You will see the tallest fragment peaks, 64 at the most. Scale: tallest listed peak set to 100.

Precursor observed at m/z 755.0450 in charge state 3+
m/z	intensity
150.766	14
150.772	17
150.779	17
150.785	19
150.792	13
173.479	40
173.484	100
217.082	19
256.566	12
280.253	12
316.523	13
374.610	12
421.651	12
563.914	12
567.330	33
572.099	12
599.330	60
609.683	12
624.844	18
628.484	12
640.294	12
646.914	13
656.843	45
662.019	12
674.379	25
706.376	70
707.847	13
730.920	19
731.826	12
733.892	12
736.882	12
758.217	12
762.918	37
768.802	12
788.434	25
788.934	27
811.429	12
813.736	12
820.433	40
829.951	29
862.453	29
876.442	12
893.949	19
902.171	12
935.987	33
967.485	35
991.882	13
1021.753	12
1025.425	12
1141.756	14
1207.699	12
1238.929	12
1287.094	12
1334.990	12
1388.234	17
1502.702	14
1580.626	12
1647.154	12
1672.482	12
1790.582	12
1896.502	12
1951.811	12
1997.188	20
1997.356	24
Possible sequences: {"TDLFM(ox)DLVDGGAM(ox)PLRPGVAR": 0.90}
Modified residues: oxidation on M5 and oxidation on M13; Error: -0.2 ppm; Backbone bonds with an ion: 8 of 20; Protein: Uncharacterized protein (CHLRE_03g206550v5, A8IX81); Stretches of unproven order: T1-D2, G10-R21
Peak labels: 217.082: b2; 567.330: y12-CH4SO++; 599.330: y12++; 624.844: y13-CH4SO++; 656.843: y13++; 674.379: y14-CH4SO++; 706.376: y14++; 730.920: y15-CH4SO++; 762.918: y15++; 788.434: y16-CH4SO++; 788.934: y16-CH4SO++ M+1; 811.429: y16-H2O++; 820.433: y16++; 893.949: y17++; 967.485: y18++

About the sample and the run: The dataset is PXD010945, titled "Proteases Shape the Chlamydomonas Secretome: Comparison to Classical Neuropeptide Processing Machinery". Species of origin: Chlamydomonas reinhardtii. Soluble secretome of mating Chlamydomonas reinhardtii gametes (plus and minus mixed) was analysed to find proteases and cleaved extracellular matrix proteins such as pherophorins. Proteins were fractionated by SDS-PAGE gel slices and identified by LC-MS/MS. Runs are replicate secretome preparations without a comparison between conditions. Experimental condition: material: soluble secretome of mating gametes; extract: SDS-PAGE gel slice, tryptic digest. The proteins were cleaved with trypsin. Peptides were fragmented with HCD and the spectra were recorded on Orbitrap Fusion.